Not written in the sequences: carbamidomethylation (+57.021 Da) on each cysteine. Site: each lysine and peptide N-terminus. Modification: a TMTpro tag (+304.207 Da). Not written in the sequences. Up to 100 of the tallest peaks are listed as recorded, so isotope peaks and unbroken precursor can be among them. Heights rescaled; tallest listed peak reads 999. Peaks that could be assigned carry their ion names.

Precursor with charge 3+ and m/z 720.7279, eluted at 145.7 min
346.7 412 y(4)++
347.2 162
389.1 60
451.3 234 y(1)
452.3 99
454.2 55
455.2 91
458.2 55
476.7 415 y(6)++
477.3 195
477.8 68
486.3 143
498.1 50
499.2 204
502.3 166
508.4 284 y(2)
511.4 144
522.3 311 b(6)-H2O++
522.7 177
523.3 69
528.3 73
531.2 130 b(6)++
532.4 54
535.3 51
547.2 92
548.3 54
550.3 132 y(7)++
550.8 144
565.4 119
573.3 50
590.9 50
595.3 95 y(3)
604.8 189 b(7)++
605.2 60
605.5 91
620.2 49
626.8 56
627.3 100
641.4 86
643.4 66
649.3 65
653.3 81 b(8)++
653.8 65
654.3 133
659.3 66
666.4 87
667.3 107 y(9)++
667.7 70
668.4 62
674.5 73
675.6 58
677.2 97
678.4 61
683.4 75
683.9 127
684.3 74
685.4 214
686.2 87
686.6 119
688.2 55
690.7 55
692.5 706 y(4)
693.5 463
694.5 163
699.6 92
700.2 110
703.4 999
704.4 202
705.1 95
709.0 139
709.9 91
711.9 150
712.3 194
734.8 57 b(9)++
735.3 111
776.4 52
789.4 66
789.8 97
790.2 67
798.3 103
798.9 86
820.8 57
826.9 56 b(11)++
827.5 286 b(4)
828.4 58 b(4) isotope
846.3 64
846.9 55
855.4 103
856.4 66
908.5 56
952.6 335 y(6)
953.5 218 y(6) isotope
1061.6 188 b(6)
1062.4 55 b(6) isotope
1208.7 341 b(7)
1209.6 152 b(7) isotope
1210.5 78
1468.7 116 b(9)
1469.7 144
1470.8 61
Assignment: FYVLSM(+15.99)FPYPSGK, 0.99
Modified residues: oxidation on M6
Elemental formula: C92[13C]14H156N16[15N]4O25S
Calculated mass: 2159.1622 Da
Matched intensity: 37%
Backbone bonds with an ion: 8 of 12
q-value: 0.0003
From protein: Leucine--tRNA ligase, mitochondrial (LARS2, Q15031)
Residues: 84-96
Protein's organism: Homo sapiens
Observed mass: 2159.162 Da
Residues whose order the peaks leave open: F1-L4, S5-M6

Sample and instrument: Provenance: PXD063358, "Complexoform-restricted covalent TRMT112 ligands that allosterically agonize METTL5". Species sampled: Homo sapiens. Experimental condition: strain: Ramos; material: cells; extract: streptavidin enrichment of probe-labelled proteins (protein-directed ABPP); method: TMT multiplex, MS3, Orbitrap; multiplexed conditions: DMSO or competitors FWG-1A, FWG-1B, FWG-2A, FWG-2B (50 µM, 3 h) followed by alkyne probes FWG-3A, FWG-3B, FWG-4A, FWG-4B (10 µM, 1 h); fraction: 03. Protease: trypsin. The data were collected using CID fragmentation. Expect fragment mass errors of up to 0.5 m/z.